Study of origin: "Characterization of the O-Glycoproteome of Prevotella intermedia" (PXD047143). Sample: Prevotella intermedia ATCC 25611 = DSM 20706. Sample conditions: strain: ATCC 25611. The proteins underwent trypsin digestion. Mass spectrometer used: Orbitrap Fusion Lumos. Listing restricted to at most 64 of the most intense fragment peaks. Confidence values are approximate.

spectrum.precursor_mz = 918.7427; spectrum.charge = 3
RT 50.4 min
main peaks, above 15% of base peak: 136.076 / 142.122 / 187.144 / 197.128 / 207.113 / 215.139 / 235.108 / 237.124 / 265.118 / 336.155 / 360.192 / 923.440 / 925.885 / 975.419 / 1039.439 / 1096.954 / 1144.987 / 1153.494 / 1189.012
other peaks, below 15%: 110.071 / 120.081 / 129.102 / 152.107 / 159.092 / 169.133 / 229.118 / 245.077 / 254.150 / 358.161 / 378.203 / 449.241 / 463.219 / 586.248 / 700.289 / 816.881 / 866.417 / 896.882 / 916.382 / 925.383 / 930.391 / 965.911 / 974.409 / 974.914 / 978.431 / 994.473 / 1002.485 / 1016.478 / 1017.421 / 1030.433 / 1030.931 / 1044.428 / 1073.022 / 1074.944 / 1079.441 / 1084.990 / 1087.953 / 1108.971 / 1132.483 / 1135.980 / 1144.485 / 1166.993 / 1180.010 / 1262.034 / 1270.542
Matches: {"LTYALDEVGYSIAQTYEVNHTEEA + a calcium ion in place of two protons (+37.947 Da) (site open)": 0.40, "something unlisted": 0.60}
Measured neutral mass: 2753.206 Da
Peaks accounted for:
110.071: immonium H
136.076: immonium Y
187.144: a2
197.128: b2-18
207.113: int YA-28
215.139: b2
229.118: int LD
235.108: int YA
237.124: int TY-28
245.077: int DE
265.118: int TY
336.155: int TYA
358.161: int LDE
360.192: b3-18
378.203: b3
449.241: b4
463.219: int YALD
586.248: y5
700.289: y6
916.382: y16-18(2+)
925.383: y16(2+)
925.885: y16(2+) iso1
965.911: y17-18(2+)
974.914: y17(2+)
975.419: y17(2+) iso1
1030.433: y18-18(2+)
1030.931: y18-17(2+)
1039.439: y18(2+)
1087.953: y19-18(2+)
1096.954: y19(2+)
1144.485: y20-18(2+)
1144.987: y20-18(2+) iso1
1153.494: y20(2+)
1180.010: y21-18(2+)
1189.012: y21(2+)
1262.034: y22-17(2+)
1270.542: y22(2+)